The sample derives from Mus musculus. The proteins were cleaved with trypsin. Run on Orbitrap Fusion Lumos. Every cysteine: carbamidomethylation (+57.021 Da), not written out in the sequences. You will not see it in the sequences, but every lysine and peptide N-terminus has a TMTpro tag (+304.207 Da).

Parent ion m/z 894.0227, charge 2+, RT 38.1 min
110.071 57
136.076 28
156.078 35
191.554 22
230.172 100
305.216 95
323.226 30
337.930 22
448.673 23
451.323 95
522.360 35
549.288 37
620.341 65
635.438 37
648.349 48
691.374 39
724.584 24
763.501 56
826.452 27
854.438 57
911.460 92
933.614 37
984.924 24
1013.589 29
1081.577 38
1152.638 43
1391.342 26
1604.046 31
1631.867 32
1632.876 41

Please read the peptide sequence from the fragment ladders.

Precursor m/z 894.0227, charge 2+, neutral mass 1786.031 Da.

y series, read from the C-terminus, beginning at water plus a proton (19.018):
y1 451.323: +432.305 = K(+304.21)
y2 522.360: +71.037 = A
y3 635.438: +113.078 = L/I
y 763.501: +128.063 = perhaps Q, or A + G (order unknown)
y 933.614: +170.113 = perhaps A + V, or G + L/I (order unknown)
Taking the last y ion from MH+ leaves 853.42 = a gap, left open

The b-ion series, read from the N-terminus, with a start of 1.007 (one proton):
b 620.341: +619.334 = perhaps E + W, after taking off the terminal +304.21 (order unknown)
b 691.374: +71.033 = A
b 854.438: +163.064 = Y
b 911.460: +57.022 = G
b 1081.577: +170.117 = perhaps A + V, or G + L/I (order unknown)

Given the precursor mass, the b ion at 911.460 and the y ion at 763.501 break bonds that are 113.08 apart: L/I
Given the precursor mass, the b ion at 1081.577 and the y ion at 763.501 break bonds that are 57.03 apart: G
Given the precursor mass, the b ion at 1081.577 and the y ion at 635.438 break bonds that are 71.03 apart: A

That gives [619.334 Da]AYGLGALAK; these steps do not settle the rest. Any L could be I.

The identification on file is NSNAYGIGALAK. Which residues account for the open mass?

Gap 619.334 -> [+304.2071]-NSN (619.325)
The peptide's calculated mass is 1786.023 Da.

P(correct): 99%
Peaks accounted for: y1 451.32, y2 522.36, y3 635.44, y5 763.50, y7 933.61, b3 620.34, b4 691.37, b5 854.44, b6 911.46, b8 1081.58, immonium Y 136.08, whole tag 305.22